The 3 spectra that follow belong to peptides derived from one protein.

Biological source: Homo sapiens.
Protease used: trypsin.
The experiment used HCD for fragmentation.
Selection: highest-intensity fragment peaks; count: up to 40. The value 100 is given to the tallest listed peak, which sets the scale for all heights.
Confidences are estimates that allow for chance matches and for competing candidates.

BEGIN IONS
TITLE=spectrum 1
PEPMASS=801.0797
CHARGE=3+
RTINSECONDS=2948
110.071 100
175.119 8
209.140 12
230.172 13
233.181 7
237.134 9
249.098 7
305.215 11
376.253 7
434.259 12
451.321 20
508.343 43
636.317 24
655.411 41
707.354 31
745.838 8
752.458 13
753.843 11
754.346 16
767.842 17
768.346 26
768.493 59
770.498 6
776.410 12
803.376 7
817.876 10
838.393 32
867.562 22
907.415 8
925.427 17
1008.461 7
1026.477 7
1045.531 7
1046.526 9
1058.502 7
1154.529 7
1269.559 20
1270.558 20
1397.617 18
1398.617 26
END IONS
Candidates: {"[TMTpro]-ESDAMSTQDQHVLFGK[TMTpro]": 0.99}
What each peak is:
451.321 → y1+
508.343 → y2+
655.411 → y3+
768.493 → y4+
867.562 → y5+
434.259 → b1+
636.317 → b3+
707.354 → b4+
838.393 → b5+
925.427 → b6+
1026.477 → b7+
1154.529 → b8+
1269.559 → b9+
1397.617 → b10+
767.842 → b11++
907.415 → b6-H2O+
1008.461 → b7-H2O+
209.140 → int. HV-CO
237.134 → int. HV
110.071 → imm. H
305.215 → tag ion
768.346 → b11++ 13C
1270.558 → b9+ 13C
1398.617 → b10+ 13C

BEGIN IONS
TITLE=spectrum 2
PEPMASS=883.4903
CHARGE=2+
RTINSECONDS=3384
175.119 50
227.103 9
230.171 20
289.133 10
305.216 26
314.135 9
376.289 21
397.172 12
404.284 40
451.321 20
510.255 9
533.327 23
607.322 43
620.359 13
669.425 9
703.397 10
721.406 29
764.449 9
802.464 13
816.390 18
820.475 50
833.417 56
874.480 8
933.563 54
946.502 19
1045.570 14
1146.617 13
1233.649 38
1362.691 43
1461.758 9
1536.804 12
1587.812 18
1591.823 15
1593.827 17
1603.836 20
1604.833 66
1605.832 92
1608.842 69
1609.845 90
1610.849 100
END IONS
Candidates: {"[TMTpro]-VESTVIPESTIMR": 0.99}
What each peak is:
175.119 → y1+
607.322 → y5+
833.417 → y7+
946.502 → y8+
1045.570 → y9+
1146.617 → y10+
1233.649 → y11+
1362.691 → y12+
404.284 → b1+
533.327 → b2+
620.359 → b3+
721.406 → b4+
820.475 → b5+
933.563 → b6+
289.133 → y2-NH3+
816.390 → y7-NH3+
703.397 → b4-H2O+
802.464 → b5-H2O+
376.289 → a1+
874.480 → prec-H2O++
227.103 → int. PE
314.135 → int. PES
305.216 → tag ion

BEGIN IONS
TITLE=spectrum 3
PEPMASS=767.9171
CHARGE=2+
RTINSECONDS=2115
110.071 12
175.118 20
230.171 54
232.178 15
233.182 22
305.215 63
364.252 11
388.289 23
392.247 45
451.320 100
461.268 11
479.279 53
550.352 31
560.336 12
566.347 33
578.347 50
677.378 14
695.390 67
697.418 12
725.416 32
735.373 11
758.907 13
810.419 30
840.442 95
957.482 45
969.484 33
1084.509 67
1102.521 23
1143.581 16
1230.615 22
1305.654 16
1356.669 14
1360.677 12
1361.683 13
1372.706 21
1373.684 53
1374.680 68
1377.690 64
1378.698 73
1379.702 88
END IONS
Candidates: {"[TMTpro]-SSVFDEDK[TMTpro]": 0.99}
What each peak is:
451.320 → y1+
566.347 → y2+
695.390 → y3+
810.419 → y4+
957.482 → y5+
1143.581 → y7+
392.247 → b1+
479.279 → b2+
578.347 → b3+
725.416 → b4+
840.442 → b5+
969.484 → b6+
1084.509 → b7+
677.378 → y3-H2O+
461.268 → b2-H2O+
560.336 → b3-H2O+
364.252 → a1+
550.352 → a3+
697.418 → a4+
758.907 → prec-H2O++
305.215 → tag ion

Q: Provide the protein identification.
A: A-kinase anchor protein 9 (AKAP9, Q99996).